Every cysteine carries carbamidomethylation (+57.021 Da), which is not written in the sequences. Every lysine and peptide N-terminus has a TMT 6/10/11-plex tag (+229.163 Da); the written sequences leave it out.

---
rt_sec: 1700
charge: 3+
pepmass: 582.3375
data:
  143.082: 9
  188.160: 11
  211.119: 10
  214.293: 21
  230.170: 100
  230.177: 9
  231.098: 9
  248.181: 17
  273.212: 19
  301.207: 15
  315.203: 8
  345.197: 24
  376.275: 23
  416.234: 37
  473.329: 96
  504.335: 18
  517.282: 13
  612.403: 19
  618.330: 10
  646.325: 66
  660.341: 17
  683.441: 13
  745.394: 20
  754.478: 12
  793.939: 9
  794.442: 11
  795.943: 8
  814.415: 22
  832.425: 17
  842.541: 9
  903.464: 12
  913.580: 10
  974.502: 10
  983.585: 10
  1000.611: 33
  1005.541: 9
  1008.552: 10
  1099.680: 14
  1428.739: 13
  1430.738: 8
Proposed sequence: ADTEVSAAAARPK [high, 99%]
Mods: only the fixed ones; Calculated mass: 1743.9885 Da; Intensity explained: 75%; Bonds covered: 10 of 12; Organism: Mus musculus; Measured neutral mass: 1743.991 Da; Order not shown by the fragments: A9-R11
Assigned peaks: {"143.082": "AA internal", "230.170": "cleaved tag", "231.098": "TE internal", "273.212": "a1", "301.207": "b1", "376.275": "y1", "416.234": "b2", "473.329": "y2", "517.282": "b3", "612.403": "y3-NH3", "618.330": "a4", "646.325": "b4", "683.441": "y4-NH3", "745.394": "b5", "754.478": "y5-NH3", "814.415": "b6-H2O", "832.425": "b6", "842.541": "y6", "903.464": "b7", "913.580": "y7", "974.502": "b8", "983.585": "y8-NH3", "1000.611": "y8", "1099.680": "y9"}

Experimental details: Organism of origin: Mus musculus. Recorded for this sample: run type: fraction series; material: hippocampus; time: 12 months of age; extract: RIPA-insoluble fraction (8 M urea, 2% SDS); tmt mix: wild type and N40K transgenic; fraction: 34. Digest: trypsin. The fragmentation method was HCD, and the measurements were made on Q Exactive HF.